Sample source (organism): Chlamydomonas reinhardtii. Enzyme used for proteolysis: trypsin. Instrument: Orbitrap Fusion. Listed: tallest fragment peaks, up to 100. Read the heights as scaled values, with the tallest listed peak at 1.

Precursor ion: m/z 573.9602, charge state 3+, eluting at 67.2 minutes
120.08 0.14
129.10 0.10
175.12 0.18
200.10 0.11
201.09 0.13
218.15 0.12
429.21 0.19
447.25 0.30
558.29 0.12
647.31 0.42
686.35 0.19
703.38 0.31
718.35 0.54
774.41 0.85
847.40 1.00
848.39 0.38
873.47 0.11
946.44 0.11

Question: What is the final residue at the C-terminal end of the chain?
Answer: Lysine (K).

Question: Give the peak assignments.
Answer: y_2 = 218.15, y_4 = 447.25, y_6 = 703.38, y_7 = 774.41, y_8 = 873.47, b_4 = 429.21, b_6 = 647.31, b_7 = 718.35, b_8 = 847.40, y_1-H2O = 129.10, y_5-NH3 = 558.29, y_6-NH3 = 686.35, int(AQ) = 200.10, int(AE) = 201.09, imm F = 120.08

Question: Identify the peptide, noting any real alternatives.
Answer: KANDFAAEVAQQTQAK
Confidence: 0.99